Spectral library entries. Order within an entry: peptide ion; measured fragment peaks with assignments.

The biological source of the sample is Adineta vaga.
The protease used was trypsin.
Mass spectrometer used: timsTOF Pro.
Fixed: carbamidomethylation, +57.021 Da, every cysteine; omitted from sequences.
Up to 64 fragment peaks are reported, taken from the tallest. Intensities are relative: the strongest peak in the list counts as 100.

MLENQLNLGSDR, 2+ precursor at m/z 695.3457
217.138 14 a2
217.145 6
245.131 7 b2
245.139 4
354.142 7 internal-ENQ-H2O
357.180 6 internal-LEN
372.154 5 internal-ENQ
374.175 12 b3
377.180 9 y3
417.170 4 y4-NH3
422.207 5
434.200 41 y4
488.220 15 b4
505.245 11
528.257 5
547.285 38 y5
557.271 5
564.267 5
599.252 14 b5-NH3
616.277 16 b5
643.321 4 y6-H2O
644.298 9 y6-NH3
661.328 100 y6
666.313 5
672.300 7
677.310 7
684.341 5
686.333 15 prec-H2O^2
712.339 7 b6-NH3
729.358 10 b6
774.410 94 y7
784.394 6
826.376 6 b7-NH3
843.413 4 b7
847.446 7
885.444 8 y8-NH3
887.443 6
902.468 52 y8
912.451 9
939.460 5 b8-NH3
956.485 5 b8
981.465 4
981.474 4
999.489 15 y9-NH3
1016.512 73 y9
1027.475 5
1055.510 6
1113.542 6
1127.529 20
1128.529 21 y10-NH3
1130.544 4
1145.553 61 y10
1156.525 7
1240.623 7 y11-H2O
1241.619 9 y11-NH3
1258.637 7 y11
1258.649 9
1262.612 4
1269.607 4
1356.630 5
1371.655 30
1389.688 29 prec
2646.311 27
5000.000 23
Match confidence: almost certain

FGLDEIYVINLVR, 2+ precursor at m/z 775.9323
245.077 2 internal-DE
246.078 3
347.230 3
358.164 4 internal-LDE
387.202 3
403.266 2
408.193 3
415.187 2
416.193 3
431.154 2
433.209 14 b4
449.169 5
454.195 3
475.226 2
495.218 3
499.218 3
500.273 4
515.330 18
516.244 2
521.229 3
528.270 3
530.273 2
534.256 12 a5
544.244 7 b5-H2O
562.254 21 b5
585.287 7
614.400 41 y5
629.321 10
647.339 16 a6
657.326 4 b6-H2O
663.321 2
675.336 13 b6
680.366 3
691.332 3
694.419 7
707.311 2
713.468 37 y6
725.319 5
733.378 3
810.409 5 a7
820.391 2 b7-H2O
838.393 6 b7
842.478 3
843.444 2
857.479 21
876.531 100 y7
885.511 3
908.467 2
913.582 4
937.467 6 b8
970.559 8
989.613 33 y8
1083.647 4
1118.655 17 y9
1198.676 5
1233.685 17 y10
1283.630 3
1346.755 4 y11
1403.813 4
1532.850 10
1549.822 4
1550.859 23 prec
3086.285 2
5000.000 7
Match confidence: almost certain

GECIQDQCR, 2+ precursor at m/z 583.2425
246.127 8
256.092 5
271.639 2
319.107 4 a3
335.150 4 y2
347.101 13 b3
369.179 4
402.177 3
406.140 2
417.653 3
418.160 6
437.219 3
463.208 16 y3
481.699 3 y7-NH3^2
517.208 2 internal-CIQD
517.732 2
527.190 3
529.233 2
529.727 3
530.184 3
535.258 3
536.216 2
539.239 5
545.270 2
560.731 3
574.240 2 prec-H2O^2
578.238 31 y4
580.237 5
600.211 7
609.274 2
671.252 4
672.238 2
673.814 2
688.282 3 y5-H2O
689.268 21 y5-NH3
706.293 100 y5
706.297 3
707.327 2
736.375 2
744.293 4
748.330 2
753.375 2
763.395 2
792.240 2
807.420 3
810.355 3
819.330 2
819.380 35 y6
829.353 2
835.308 6
905.293 4
907.281 8
907.286 10
923.440 2
964.385 2
979.410 33 y7
1019.366 8
1074.457 11
1092.494 9
1121.433 3
1148.451 9
1164.523 20
1164.544 9
1165.472 30 prec
Match confidence: almost certain

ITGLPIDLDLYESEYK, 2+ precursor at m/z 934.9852
215.140 1 b2
254.149 11 b3-H2O
272.160 10 b3
310.177 2 y2
326.172 3 internal-PID
357.250 26 a4
385.245 13 b4
439.258 2 internal-LPID
453.304 1
482.298 3 b5
526.253 4 y4
554.283 3 internal-PIDLD
567.387 2 a6
595.382 3 b6
655.294 5 y5
667.368 2 internal-PIDLDL
710.409 4 b7
818.356 7 y6
823.493 2 b8
829.426 1
931.439 5 y7
938.516 2 b9
959.472 2
1046.467 8 y8
1159.551 5 y9
1175.545 1
1274.579 10 y10
1387.658 1 y11
1388.667 2
1484.717 100 y12
1484.784 1
1597.802 5 y13
1654.826 3 y14
1755.867 4 y15
1850.945 3
1868.953 43 prec
2804.432 15
4670.873 14
4675.886 10
5000.000 31
Match confidence: almost certain